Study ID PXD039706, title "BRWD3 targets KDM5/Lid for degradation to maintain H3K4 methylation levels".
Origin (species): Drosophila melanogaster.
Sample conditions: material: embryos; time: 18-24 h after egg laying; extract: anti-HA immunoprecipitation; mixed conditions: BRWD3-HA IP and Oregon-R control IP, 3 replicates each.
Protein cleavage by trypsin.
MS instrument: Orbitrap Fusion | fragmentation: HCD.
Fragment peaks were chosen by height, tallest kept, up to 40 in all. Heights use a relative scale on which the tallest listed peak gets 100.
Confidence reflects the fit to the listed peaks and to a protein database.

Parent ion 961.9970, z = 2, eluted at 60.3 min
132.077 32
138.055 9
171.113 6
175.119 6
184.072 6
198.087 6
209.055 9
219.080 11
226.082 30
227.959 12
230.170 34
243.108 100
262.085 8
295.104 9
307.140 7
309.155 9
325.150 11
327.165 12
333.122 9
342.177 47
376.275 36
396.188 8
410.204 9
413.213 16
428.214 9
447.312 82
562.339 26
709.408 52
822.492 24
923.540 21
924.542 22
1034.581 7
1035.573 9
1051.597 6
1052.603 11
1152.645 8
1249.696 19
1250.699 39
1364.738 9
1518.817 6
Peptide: NQVAM(ox)NPTQTIFDAK(tmt) (prob. 99%)
Molecular formula: C80[13C]4H136N21[15N]O27S; Calculated mass: 1921.9771 Da; Error: +1.2 ppm; Explained intensity: 76%; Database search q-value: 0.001; Taxon: Drosophila melanogaster; Observed mass: 1921.979 Da; Order not shown by the fragments: N1-Q2, M5-N6
Fragment matches:
132.077 32 none
138.055 9 none
171.113 6 internal VA
175.119 6 none
184.072 6 none
198.087 6 none
209.055 9 none
219.080 11 internal AM(ox)
226.082 30 b2-NH3
227.959 12 none
230.170 34 tag ion
243.108 100 b2
262.085 8 internal M(ox)N
295.104 9 none
307.140 7 none
309.155 9 internal PTQ-H2O
325.150 11 b3-NH3
327.165 12 internal PTQ
333.122 9 internal AM(ox)N
342.177 47 b3
376.275 36 y1
396.188 8 b4-NH3
410.204 9 none
413.213 16 b4
428.214 9 internal PTQT
447.312 82 y2
562.339 26 y3
709.408 52 y4
822.492 24 y5
923.540 21 y6
924.542 22 y6 iso1
1034.581 7 none
1035.573 9 none
1051.597 6 y7
1052.603 11 none
1152.645 8 y8
1249.696 19 y9
1250.699 39 none
1364.738 9 none
1518.817 6 none